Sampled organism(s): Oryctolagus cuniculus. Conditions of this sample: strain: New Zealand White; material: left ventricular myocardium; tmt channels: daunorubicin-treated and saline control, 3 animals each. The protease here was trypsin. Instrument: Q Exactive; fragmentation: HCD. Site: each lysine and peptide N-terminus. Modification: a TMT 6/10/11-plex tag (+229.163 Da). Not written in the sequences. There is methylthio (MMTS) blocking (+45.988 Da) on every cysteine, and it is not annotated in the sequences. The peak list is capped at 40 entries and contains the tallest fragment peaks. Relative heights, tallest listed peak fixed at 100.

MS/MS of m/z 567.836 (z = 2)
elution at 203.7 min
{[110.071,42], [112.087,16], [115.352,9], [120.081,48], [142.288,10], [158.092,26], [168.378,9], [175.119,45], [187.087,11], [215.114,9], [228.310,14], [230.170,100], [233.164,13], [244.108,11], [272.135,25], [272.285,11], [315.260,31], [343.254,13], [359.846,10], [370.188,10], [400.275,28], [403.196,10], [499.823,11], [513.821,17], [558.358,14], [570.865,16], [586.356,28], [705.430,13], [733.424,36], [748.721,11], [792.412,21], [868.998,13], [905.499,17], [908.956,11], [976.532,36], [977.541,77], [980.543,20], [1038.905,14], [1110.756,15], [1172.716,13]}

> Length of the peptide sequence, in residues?
Length: 8 residues.

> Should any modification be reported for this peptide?
No modifications to list.

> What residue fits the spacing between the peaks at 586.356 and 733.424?
The gap equals 147.068 and corresponds to phenylalanine (F), which has a residue mass of 147.068.

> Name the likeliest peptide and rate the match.
IGWFLGGR 0.95

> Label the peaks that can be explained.
112.087 (imm. R-NH3); 120.081 (imm. F); 158.092 (y1-NH3); 175.119 (y1); 215.114 (y2-NH3); 230.170 (tag ion); 272.135 (y3-NH3); 315.260 (a1); 343.254 (b1); 400.275 (b2); 558.358 (a3); 586.356 (b3); 705.430 (a4); 733.424 (b4); 792.412 (y7)

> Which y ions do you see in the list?
y1 and y7.